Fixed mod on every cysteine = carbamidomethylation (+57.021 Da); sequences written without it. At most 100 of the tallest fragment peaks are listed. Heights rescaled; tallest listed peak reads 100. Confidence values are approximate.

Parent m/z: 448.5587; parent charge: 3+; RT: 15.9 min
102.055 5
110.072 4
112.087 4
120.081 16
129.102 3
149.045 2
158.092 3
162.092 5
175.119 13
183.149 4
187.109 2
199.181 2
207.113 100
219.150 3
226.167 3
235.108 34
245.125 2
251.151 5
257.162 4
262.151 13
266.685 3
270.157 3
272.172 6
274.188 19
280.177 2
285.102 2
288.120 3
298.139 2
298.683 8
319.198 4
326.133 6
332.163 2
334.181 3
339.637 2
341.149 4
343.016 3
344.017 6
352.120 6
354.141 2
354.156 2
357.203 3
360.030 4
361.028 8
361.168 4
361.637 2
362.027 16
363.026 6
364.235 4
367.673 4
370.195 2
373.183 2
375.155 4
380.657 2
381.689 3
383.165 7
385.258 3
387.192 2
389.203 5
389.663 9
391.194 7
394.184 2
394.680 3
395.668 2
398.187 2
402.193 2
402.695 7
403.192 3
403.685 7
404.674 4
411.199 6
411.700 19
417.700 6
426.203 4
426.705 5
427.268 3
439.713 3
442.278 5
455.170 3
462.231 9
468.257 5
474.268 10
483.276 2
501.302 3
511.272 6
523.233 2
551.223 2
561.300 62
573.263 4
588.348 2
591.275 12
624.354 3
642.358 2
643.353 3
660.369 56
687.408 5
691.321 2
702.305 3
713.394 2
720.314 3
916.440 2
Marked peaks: 175.119: y1 +R | 262.151: y2 +S | 391.194: y3 +E | 462.231: y4 +A | 591.275: y5 +E | 720.314: y6 +E | 364.235: b3 +ILH | 511.272: b4 +M[+15.9949] | 624.354: b5 +I | 158.092: y1-NH3 | 245.125: y2-NH3 | 373.183: y3-H2O | 573.263: y5-H2O | 702.305: y6-H2O | 916.440: y8-CH4SO | 199.181: a2 | 483.276: a4 | 102.055: Imm-E | 110.072: Imm-H | 112.087: Imm-R-NH3
Match: ILHM[+15.9949]IEEAESR
Estimated probability: 90%
Next best: none found
PTMs: oxidation on M4 | Calculated mass: 1342.6551 Da | Mass error: -0.6 ppm | Cleavages seen: 8 of 10 | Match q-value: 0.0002 | Taxon: Vibrio cholerae | Order not shown by the fragments: I1-H3

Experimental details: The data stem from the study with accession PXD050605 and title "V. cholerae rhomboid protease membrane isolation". The material is from Vibrio cholerae O1 biovar El Tor str. N16961. Recorded for this sample: strain: N16961; material: membrane fraction; fraction: gel band 10. Digestion of the proteins employed trypsin. Analysis was carried out on Orbitrap Fusion Lumos.